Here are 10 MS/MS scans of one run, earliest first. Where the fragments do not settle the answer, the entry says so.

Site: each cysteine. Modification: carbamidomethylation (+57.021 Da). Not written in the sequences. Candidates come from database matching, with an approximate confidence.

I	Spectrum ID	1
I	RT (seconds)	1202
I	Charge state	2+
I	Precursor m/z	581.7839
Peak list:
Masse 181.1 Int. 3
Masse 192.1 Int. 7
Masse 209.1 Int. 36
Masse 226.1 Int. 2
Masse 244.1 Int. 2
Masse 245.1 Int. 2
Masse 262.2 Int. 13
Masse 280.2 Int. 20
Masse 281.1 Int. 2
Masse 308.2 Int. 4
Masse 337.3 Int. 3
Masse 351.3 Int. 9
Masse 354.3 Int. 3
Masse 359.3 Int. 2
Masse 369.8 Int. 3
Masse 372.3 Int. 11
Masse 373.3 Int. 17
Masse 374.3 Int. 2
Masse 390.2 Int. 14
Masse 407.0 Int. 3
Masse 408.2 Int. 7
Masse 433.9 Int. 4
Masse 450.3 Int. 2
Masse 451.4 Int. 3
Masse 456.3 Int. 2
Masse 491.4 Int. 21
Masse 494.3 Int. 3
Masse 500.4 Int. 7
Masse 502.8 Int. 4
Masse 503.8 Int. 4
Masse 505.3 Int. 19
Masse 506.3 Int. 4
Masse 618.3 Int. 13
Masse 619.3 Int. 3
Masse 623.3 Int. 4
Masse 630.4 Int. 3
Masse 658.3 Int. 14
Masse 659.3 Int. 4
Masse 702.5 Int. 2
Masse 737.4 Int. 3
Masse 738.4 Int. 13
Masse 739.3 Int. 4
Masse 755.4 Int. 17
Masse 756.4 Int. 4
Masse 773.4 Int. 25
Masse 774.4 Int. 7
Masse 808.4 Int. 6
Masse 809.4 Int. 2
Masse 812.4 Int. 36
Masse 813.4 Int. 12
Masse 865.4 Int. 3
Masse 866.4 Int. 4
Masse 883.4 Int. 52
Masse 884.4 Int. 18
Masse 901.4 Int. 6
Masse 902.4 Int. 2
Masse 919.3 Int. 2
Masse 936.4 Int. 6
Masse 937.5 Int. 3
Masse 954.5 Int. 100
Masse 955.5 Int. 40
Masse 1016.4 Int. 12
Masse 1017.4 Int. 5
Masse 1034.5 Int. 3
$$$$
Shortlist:
#1 AHAAGHIDQDK [very strong, 99%]
Formula: C48H75N17O17
Calculated mass: 1161.5527 Da
Precursor neutral mass: 1161.553 Da
Fragment ions: 181.1 -> a2; 209.1 -> b2; 244.1 -> y2-H2O; 245.1 -> y2-NH3; 262.2 -> y2 or b3-H2O; 280.2 -> b3; 351.3 -> b4; 372.3 -> y3-H2O; 373.3 -> y3-NH3; 374.3 -> y3-NH3 iso1; 390.2 -> y3; 408.2 -> b5; 505.3 -> y4; 506.3 -> y4 iso1; 618.3 -> y5; 619.3 -> y5 iso1; 630.4 -> a7; 658.3 -> b7; 659.3 -> b7 iso1; 737.4 -> y6-H2O; 738.4 -> y6-NH3; 739.3 -> y6-NH3 iso1; 755.4 -> y6; 756.4 -> y6 iso1; 773.4 -> b8; 774.4 -> b8 iso1; 812.4 -> y7; 813.4 -> y7 iso1; 865.4 -> y8-H2O; 866.4 -> y8-NH3; 883.4 -> y8; 901.4 -> b9; 902.4 -> b9 iso1; 936.4 -> y9-H2O; 954.5 -> y9; 955.5 -> y9 iso1; 1016.4 -> b10; 1017.4 -> b10 iso1

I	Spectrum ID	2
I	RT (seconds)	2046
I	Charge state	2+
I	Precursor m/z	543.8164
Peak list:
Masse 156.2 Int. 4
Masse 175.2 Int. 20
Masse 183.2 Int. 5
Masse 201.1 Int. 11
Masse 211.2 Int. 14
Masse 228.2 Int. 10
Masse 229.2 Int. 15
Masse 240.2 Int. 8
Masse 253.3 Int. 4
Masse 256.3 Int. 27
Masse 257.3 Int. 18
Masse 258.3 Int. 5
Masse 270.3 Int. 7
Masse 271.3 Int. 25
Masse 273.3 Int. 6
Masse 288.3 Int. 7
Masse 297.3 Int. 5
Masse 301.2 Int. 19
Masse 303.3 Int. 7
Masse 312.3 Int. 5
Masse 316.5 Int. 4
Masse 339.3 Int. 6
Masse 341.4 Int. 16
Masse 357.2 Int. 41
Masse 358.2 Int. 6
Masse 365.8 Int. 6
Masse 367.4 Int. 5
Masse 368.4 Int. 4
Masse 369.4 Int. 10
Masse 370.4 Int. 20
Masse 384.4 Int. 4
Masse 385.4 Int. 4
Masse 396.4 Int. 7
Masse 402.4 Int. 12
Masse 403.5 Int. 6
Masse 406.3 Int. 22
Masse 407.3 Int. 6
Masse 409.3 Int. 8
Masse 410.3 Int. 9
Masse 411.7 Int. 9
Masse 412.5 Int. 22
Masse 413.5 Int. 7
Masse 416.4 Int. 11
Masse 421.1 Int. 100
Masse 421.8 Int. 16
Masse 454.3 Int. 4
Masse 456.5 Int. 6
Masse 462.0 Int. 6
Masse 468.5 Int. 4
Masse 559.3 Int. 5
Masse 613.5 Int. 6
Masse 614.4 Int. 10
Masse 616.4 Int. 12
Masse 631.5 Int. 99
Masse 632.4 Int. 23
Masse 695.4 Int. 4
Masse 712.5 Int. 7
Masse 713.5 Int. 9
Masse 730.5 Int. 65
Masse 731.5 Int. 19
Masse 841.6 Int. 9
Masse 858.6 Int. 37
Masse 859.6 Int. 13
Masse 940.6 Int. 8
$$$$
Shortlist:
#1 VEQVTNLRK [very strong, 99%]
Formula: C46H83N15O15
Calculated mass: 1085.6193 Da
Protein: Large ribosomal subunit protein uL10 (rplJ, Q6MJ05)
Precursor neutral mass: 1085.618 Da
Fragment ions: 201.1 -> a2; 211.2 -> b2-H2O; 229.2 -> b2; 303.3 -> y2; 339.3 -> b3-H2O; 357.2 -> b3; 358.2 -> b3 iso1; 365.8 -> y6++; 416.4 -> y3; 456.5 -> b4; 613.5 -> y5-H2O; 614.4 -> y5-NH3; 631.5 -> y5; 632.4 -> y5 iso1; 712.5 -> y6-H2O; 713.5 -> y6-NH3; 730.5 -> y6; 731.5 -> y6 iso1; 841.6 -> y7-NH3; 858.6 -> y7; 859.6 -> y7 iso1; 940.6 -> b8

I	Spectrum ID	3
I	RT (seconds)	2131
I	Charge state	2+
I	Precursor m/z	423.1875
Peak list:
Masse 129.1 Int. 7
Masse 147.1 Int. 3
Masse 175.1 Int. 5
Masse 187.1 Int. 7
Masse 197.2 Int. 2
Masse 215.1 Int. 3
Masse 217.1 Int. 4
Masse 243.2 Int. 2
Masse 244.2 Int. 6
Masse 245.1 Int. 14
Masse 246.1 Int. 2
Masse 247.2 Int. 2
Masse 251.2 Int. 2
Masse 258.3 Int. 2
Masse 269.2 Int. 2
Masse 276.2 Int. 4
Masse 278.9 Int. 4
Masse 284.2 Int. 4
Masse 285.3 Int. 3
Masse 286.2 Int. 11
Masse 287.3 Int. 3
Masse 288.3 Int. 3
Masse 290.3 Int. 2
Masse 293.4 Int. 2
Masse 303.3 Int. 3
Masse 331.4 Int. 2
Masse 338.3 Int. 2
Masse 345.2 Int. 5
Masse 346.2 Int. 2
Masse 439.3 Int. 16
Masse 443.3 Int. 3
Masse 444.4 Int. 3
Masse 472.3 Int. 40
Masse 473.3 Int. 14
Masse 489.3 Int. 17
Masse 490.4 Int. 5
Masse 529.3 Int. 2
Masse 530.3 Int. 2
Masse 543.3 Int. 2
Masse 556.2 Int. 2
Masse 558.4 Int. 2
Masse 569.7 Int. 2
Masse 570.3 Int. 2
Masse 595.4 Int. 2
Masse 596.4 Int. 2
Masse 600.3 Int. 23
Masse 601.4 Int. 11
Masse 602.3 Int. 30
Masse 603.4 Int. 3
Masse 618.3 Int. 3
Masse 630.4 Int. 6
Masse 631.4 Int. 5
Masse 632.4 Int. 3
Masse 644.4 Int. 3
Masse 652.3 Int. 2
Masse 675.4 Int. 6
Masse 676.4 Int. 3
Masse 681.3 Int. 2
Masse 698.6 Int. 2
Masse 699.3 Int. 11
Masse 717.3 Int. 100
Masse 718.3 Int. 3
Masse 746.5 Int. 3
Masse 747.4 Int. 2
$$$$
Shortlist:
#1 GADYYEK [very strong, 98%]
Formula: C38H52N8O14
Calculated mass: 844.3603 Da
Protein: Adventurous gliding motility protein U (B9G79_14345, A0A1Z3NB59)
Precursor neutral mass: 844.360 Da
Fragment ions: 147.1 -> y1; 244.2 -> b3; 258.3 -> y2-H2O; 276.2 -> y2; 439.3 -> y3; 570.3 -> b5; 602.3 -> y4; 603.4 -> y4 iso1; 681.3 -> b6-H2O; 699.3 -> b6; 717.3 -> y5; 718.3 -> y5 iso1

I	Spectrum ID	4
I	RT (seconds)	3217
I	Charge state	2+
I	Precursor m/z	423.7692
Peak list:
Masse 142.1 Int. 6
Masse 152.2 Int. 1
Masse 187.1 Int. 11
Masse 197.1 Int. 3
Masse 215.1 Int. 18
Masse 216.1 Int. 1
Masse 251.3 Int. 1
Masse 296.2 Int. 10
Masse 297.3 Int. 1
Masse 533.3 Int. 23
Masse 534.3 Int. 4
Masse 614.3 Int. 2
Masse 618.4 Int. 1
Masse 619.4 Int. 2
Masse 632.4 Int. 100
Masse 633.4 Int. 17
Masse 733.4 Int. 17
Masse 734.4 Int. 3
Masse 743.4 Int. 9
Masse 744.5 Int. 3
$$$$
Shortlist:
#1 ITVLTTAK [strong, 90%]
Formula: C38H71N9O12
Calculated mass: 845.5222 Da
Protein: Nucleoside diphosphate kinase (ndk, Q6MGU4)
Precursor neutral mass: 845.524 Da
Fragment ions: 187.1 -> a2; 197.1 -> b2-H2O; 215.1 -> b2; 296.2 -> b3-H2O; 533.3 -> y5; 534.3 -> y5 iso1; 614.3 -> y6-H2O; 632.4 -> y6; 633.4 -> y6 iso1; 733.4 -> y7; 734.4 -> y7 iso1

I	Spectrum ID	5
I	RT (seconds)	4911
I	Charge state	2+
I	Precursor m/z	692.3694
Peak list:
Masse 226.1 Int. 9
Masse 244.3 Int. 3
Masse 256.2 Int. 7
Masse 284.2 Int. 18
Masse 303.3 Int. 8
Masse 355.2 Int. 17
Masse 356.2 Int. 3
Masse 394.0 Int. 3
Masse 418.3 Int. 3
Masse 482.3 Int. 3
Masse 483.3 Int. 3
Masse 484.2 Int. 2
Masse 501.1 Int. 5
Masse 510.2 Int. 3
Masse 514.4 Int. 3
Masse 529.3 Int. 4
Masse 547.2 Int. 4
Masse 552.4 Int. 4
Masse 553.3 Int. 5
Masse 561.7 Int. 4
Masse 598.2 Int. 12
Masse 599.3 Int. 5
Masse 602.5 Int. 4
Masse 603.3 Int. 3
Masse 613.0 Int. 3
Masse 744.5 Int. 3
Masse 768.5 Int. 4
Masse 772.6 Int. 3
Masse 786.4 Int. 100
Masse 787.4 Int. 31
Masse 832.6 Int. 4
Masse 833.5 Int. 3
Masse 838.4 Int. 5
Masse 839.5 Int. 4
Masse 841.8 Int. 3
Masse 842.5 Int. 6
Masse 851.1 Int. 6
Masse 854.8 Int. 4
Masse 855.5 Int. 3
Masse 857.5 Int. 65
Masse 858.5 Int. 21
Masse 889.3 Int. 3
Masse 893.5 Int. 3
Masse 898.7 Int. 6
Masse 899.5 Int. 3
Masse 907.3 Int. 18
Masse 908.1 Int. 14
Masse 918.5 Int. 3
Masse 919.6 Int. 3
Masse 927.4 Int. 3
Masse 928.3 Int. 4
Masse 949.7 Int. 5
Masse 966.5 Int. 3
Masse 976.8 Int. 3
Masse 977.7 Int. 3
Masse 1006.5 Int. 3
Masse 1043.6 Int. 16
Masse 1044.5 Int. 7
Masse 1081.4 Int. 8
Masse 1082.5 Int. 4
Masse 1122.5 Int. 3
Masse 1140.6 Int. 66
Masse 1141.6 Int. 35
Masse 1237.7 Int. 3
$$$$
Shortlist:
#1 DKPWAPTGIDGVK [very strong, 99%]
Formula: C63H98N16O19
Calculated mass: 1382.7194 Da
Protein: Leucine--tRNA ligase (leuS, Q6MQU3)
Precursor neutral mass: 1382.724 Da
Fragment ions: 226.1 -> b2-H2O; 303.3 -> y3; 418.3 -> y4; 510.2 -> b4-NH3; 514.4 -> y5-NH3; 598.2 -> b5; 599.3 -> b5 iso1; 786.4 -> y8; 787.4 -> y8 iso1; 857.5 -> y9; 858.5 -> y9 iso1; 966.5 -> b9; 1043.6 -> y10; 1044.5 -> y10 iso1; 1081.4 -> b10; 1082.5 -> b10 iso1; 1122.5 -> y11-H2O; 1140.6 -> y11; 1141.6 -> y11 iso1; 1237.7 -> b12

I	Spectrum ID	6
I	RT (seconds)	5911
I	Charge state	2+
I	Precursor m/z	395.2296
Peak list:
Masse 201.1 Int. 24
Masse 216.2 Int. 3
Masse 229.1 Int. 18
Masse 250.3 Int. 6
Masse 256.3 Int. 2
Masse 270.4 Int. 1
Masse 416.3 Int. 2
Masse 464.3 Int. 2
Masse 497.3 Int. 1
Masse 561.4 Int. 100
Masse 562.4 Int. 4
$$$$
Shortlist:
#1 DIPGFIK [strong, 90%]
Formula: C38H60N8O10
Calculated mass: 788.4432 Da
Protein: Long-chain-fatty-acid--CoA ligase (AZI86_14930, A0A150WKD9)
Precursor neutral mass: 788.445 Da
Fragment ions: 201.1 -> a2; 229.1 -> b2; 561.4 -> y5; 562.4 -> y5 iso1

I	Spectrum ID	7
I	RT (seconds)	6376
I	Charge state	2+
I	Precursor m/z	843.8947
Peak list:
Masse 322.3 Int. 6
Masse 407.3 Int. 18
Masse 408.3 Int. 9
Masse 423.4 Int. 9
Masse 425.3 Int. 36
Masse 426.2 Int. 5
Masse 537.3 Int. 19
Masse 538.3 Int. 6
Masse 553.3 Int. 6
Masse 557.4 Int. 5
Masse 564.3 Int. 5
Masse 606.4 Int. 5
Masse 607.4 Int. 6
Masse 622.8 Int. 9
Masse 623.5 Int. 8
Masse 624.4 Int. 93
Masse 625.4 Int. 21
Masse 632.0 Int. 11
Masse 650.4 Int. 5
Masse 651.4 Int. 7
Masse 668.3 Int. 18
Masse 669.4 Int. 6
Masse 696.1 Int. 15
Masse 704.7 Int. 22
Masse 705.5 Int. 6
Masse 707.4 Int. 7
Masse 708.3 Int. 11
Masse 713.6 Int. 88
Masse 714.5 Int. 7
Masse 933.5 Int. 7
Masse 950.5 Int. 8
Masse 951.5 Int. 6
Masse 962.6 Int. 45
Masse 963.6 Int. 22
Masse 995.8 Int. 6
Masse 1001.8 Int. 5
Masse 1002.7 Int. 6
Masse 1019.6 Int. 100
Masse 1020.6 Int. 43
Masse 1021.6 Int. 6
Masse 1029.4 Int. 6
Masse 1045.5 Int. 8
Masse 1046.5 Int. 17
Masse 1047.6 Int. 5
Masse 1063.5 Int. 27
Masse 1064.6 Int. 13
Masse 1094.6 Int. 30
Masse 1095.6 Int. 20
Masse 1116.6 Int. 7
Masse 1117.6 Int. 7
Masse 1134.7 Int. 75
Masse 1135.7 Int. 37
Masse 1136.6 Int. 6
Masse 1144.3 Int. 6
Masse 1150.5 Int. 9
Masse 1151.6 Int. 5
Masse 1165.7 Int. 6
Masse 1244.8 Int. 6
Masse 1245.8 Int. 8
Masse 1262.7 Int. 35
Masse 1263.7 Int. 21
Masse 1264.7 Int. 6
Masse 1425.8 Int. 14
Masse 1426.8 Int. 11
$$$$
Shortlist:
#1 NFYQDGPQLSNTFR [very strong, 99%]
Formula: C75H107N21O24
Calculated mass: 1685.7798 Da
Protein: Acyl-CoA dehydrogenase (B9G79_04635, A0A1Z3N603)
Precursor neutral mass: 1685.775 Da
Fragment ions: 322.3 -> y2; 407.3 -> b3-H2O; 423.4 -> y3; 425.3 -> b3; 426.2 -> b3 iso1; 537.3 -> y4; 538.3 -> y4 iso1; 553.3 -> b4; 606.4 -> y5-H2O; 607.4 -> y5-NH3; 624.4 -> y5; 625.4 -> y5 iso1; 632.0 -> y11++; 650.4 -> b5-H2O; 651.4 -> b5-NH3; 668.3 -> b5; 669.4 -> b5 iso1; 704.7 -> y12-H2O++; 707.4 -> b6-H2O; 708.3 -> b6-NH3; 713.6 -> y12++; 933.5 -> b8-NH3; 950.5 -> b8; 951.5 -> b8 iso1; 962.6 -> y8; 963.6 -> y8 iso1; 1019.6 -> y9; 1020.6 -> y9 iso1; 1045.5 -> b9-H2O; 1046.5 -> b9-NH3; 1047.6 -> b9-NH3 iso1; 1063.5 -> b9; 1064.6 -> b9 iso1; 1116.6 -> y10-H2O; 1134.7 -> y10; 1135.7 -> y10 iso1; 1150.5 -> b10; 1151.6 -> b10 iso1; 1244.8 -> y11-H2O; 1262.7 -> y11; 1263.7 -> y11 iso1; 1425.8 -> y12; 1426.8 -> y12 iso1

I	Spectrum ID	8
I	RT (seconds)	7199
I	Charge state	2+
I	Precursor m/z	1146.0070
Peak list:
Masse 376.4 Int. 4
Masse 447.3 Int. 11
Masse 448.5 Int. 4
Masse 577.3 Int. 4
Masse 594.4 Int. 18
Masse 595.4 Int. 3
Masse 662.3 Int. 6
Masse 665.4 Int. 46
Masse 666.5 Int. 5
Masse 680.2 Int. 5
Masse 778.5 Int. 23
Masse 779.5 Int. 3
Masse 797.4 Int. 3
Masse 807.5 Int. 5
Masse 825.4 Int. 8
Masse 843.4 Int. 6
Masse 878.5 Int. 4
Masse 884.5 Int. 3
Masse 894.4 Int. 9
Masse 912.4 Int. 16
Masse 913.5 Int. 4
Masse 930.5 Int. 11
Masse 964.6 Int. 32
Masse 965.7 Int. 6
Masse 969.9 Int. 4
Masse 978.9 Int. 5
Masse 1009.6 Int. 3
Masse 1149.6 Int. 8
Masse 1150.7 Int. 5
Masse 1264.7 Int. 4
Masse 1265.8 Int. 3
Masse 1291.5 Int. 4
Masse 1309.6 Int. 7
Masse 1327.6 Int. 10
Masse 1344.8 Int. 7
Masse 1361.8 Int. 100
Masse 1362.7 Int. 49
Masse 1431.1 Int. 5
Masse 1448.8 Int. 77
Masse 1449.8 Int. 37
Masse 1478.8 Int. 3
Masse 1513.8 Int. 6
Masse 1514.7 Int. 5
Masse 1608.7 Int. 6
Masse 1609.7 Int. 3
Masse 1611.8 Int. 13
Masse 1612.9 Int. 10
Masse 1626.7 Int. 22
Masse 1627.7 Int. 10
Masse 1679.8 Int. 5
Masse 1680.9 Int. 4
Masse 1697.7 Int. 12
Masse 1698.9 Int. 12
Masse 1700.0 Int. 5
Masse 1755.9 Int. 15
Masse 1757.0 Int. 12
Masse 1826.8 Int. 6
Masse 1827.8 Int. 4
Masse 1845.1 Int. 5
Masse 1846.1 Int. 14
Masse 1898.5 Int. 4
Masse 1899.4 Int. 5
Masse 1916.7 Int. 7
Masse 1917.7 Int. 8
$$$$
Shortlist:
#1 GYDAEGSYSPDGQWIAFASNR [very strong, 99%]
Formula: C101H139N27O35
Calculated mass: 2289.9927 Da
Protein: Biopolymer transporter Tol (B9G79_08875, A0A1Z3N8A5)
Precursor neutral mass: 2289.999 Da
Fragment ions: 376.4 -> y3; 447.3 -> y4; 448.5 -> y4 iso1; 577.3 -> y5-NH3; 594.4 -> y5; 595.4 -> y5 iso1; 662.3 -> b7-H2O; 665.4 -> y6; 666.5 -> y6 iso1; 680.2 -> b7; 778.5 -> y7; 779.5 -> y7 iso1; 825.4 -> b8-H2O; 843.4 -> b8; 878.5 -> y16++; 912.4 -> b9-H2O; 913.5 -> b9-H2O iso1; 930.5 -> b9; 964.6 -> y8; 965.7 -> y8 iso1; 1009.6 -> b10-H2O; 1149.6 -> y10; 1150.7 -> y10 iso1; 1264.7 -> y11; 1265.8 -> y11 iso1; 1309.6 -> b13-H2O; 1327.6 -> b13; 1344.8 -> y12-NH3; 1361.8 -> y12; 1362.7 -> y12 iso1; 1448.8 -> y13; 1449.8 -> y13 iso1; 1513.8 -> b14; 1514.7 -> b14 iso1; 1608.7 -> b15-H2O; 1611.8 -> y14; 1612.9 -> y14 iso1; 1626.7 -> b15; 1627.7 -> b15 iso1; 1679.8 -> b16-H2O; 1697.7 -> b16; 1698.9 -> y15; 1700.0 -> y15 iso1; 1755.9 -> y16; 1757.0 -> y16 iso1; 1826.8 -> b17-H2O

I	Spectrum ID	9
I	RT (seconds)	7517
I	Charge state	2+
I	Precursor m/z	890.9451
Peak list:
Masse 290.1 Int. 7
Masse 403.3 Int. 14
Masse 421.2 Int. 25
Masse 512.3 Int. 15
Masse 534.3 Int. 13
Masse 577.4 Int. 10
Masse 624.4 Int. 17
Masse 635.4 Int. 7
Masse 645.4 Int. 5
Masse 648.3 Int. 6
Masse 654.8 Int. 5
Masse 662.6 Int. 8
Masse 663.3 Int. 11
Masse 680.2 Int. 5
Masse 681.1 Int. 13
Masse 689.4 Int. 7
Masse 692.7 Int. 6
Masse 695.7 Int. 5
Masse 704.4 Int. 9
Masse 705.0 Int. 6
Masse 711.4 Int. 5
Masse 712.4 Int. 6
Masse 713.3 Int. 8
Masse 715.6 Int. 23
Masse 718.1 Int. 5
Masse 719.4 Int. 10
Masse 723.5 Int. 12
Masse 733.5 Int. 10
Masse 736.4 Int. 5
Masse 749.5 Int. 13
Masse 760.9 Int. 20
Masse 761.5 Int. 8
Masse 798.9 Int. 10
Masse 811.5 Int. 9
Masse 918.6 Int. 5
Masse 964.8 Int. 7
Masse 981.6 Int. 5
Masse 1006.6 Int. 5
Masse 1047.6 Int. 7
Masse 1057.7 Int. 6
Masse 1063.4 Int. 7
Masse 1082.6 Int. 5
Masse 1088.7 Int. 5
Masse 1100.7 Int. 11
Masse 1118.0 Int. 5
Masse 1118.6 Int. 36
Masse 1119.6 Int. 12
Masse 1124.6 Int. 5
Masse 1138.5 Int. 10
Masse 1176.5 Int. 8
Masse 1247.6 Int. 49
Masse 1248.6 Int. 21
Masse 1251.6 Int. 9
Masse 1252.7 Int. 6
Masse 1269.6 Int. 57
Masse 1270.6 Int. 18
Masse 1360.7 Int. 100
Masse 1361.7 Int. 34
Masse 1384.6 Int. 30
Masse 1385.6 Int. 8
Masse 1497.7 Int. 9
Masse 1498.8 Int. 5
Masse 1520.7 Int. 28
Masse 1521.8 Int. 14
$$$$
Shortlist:
#1 AIVLDPDGHSIELCEL [very strong, 98%]
Formula: C77H125N19O27S
Calculated mass: 1779.8713 Da
Precursor neutral mass: 1779.876 Da
Fragment ions: 421.2 -> y3; 512.3 -> b5; 534.3 -> y4; 624.4 -> b12++; 635.4 -> y11++; 663.3 -> y5; 681.1 -> b13++; 692.7 -> y12++; 749.5 -> y13++; 760.9 -> b14++; 798.9 -> y14++; 918.6 -> b9; 1100.7 -> b11-H2O; 1118.6 -> b11; 1119.6 -> b11 iso1; 1247.6 -> b12; 1248.6 -> b12 iso1; 1251.6 -> y11-H2O; 1252.7 -> y11-H2O iso1; 1269.6 -> y11; 1270.6 -> y11 iso1; 1360.7 -> b13; 1361.7 -> b13 iso1; 1384.6 -> y12; 1385.6 -> y12 iso1; 1497.7 -> y13; 1498.8 -> y13 iso1; 1520.7 -> b14; 1521.8 -> b14 iso1

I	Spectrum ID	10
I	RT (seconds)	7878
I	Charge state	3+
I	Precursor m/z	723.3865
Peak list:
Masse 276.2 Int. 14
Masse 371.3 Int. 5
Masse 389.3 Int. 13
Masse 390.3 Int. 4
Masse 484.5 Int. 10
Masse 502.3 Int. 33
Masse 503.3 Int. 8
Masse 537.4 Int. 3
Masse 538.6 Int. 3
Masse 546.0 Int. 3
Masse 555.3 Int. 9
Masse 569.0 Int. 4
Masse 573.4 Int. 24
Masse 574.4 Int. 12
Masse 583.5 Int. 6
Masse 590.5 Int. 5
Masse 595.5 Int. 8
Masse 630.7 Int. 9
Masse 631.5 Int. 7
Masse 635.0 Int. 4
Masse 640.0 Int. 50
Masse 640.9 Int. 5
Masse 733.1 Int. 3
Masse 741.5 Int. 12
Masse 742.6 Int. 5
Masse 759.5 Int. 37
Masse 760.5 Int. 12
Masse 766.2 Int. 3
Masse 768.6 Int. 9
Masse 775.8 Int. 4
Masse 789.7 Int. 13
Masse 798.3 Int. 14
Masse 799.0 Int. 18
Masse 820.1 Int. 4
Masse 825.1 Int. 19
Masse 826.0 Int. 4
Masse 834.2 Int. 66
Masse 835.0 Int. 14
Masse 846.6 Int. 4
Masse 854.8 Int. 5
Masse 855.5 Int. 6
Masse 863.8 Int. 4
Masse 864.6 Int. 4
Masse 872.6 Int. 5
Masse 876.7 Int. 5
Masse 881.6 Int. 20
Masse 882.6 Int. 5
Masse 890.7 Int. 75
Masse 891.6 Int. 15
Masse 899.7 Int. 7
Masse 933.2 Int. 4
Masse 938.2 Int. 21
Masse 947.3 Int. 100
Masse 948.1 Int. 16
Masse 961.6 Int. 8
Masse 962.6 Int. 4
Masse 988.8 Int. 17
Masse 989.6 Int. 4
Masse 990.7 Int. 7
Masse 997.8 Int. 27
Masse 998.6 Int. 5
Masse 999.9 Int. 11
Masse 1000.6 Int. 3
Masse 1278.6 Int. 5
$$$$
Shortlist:
#1 GLSIAPHTVEMAAMWAILTR [weak, 50%]
#2 GISIAPHTVEMAAMWAILTR [weak, 50%]
Precursor neutral mass: 2167.138 Da
Fragment ions (top candidate): 276.2 -> y2; 389.3 -> y3; 390.3 -> y3 iso1; 502.3 -> y4; 555.3 -> y5-H2O; 569.0 -> b11++; 573.4 -> y5; 574.4 -> y5 iso1; 640.0 -> b13++; 741.5 -> y6-H2O; 742.6 -> y6-H2O iso1; 759.5 -> y6; 760.5 -> y6 iso1; 789.7 -> b15-H2O++; 798.3 -> b15++; 825.1 -> b16-H2O++; 834.2 -> b16++; 872.6 -> y7-H2O; 881.6 -> b17-H2O++; 890.7 -> b17++ or y7; 899.7 -> y16++; 938.2 -> b18-H2O++; 947.3 -> b18++; 961.6 -> y8; 962.6 -> y8 iso1; 988.8 -> b19-H2O++; 997.8 -> b19++; 999.9 -> y18++; 1278.6 -> b13

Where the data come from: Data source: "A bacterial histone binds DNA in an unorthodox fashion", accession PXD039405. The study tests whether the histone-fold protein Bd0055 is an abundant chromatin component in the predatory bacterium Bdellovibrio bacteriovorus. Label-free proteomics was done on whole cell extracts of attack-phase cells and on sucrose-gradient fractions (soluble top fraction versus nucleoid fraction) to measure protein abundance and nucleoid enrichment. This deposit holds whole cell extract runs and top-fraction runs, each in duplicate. Experimental condition: organism: Bdellovibrio bacteriovorus; material: cells; extract: sucrose gradient top fraction (soluble cytosolic proteins); method: LTQ Orbitrap Velos, CID, 120 min stepped gradient. The proteins were cleaved with trypsin. Method used for fragmentation: CID. Low-resolution MS/MS; allow 0.5 m/z on fragment masses.